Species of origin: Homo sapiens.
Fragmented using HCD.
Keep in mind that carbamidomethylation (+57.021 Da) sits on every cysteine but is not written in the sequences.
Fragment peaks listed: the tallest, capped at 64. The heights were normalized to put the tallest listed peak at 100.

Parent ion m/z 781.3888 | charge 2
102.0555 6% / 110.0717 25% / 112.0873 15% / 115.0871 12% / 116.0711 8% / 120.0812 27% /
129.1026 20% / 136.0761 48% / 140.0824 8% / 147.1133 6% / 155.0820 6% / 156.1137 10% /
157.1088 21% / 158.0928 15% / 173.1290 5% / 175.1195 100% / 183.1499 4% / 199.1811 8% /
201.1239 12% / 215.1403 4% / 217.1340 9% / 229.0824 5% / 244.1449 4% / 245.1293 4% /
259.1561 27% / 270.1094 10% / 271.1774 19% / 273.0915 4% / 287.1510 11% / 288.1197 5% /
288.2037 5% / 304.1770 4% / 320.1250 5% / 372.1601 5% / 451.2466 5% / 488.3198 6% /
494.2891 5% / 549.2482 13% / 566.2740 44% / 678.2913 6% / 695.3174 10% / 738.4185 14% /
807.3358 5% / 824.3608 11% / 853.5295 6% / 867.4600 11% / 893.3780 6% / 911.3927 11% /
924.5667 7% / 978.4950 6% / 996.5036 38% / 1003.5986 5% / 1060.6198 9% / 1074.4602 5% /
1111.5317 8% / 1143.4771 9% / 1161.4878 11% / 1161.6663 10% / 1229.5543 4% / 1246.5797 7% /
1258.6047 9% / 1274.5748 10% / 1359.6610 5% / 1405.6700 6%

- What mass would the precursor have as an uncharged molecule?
  1560.763 Da [(m/z − 1.00728) × 2].

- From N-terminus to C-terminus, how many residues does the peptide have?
  The peptide is 12 residues long.

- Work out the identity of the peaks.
  y1 +R 175.1195, y2 +L 288.2037, y4 +SL 488.3198, y6 +SY 738.4185, y7 +E 867.4600, y8 +E 996.5036, y9 +D 1111.5317, y10 +F 1258.6047, y11 +F 1405.6700, b2 +RF 304.1770, b3 +F 451.2466, b4 +D 566.2740, b5 +E 695.3174, b6 +E 824.3608, b7 +S 911.3927, b8 +Y 1074.4602, b9 +S 1161.4878, b10 +L 1274.5748, y1-H2O 157.1088, y1-NH3 158.0928, y2-NH3 271.1774, y8-H2O 978.4950, b2-NH3 287.1510, b4-NH3 549.2482, b5-NH3 678.2913, b6-NH3 807.3358, b7-H2O 893.3780, b9-H2O 1143.4771, a10 1246.5797, int(SL-CO) 173.1290, int(SL) 201.1239, imm. E 102.0555, imm. R-NH3 112.0873, imm. F 120.0812, imm. Y 136.0761

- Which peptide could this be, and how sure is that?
  RFFDEESYSLLR (99%)

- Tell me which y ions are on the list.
  y1, y2, y4, y6, y7, y8, y9, y10 and y11.

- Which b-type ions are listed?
  b2, b3, b4, b5, b6, b7, b8, b9 and b10.

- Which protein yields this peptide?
  Translocon-associated protein subunit delta (SSR4, P51571), residues 105 to 116.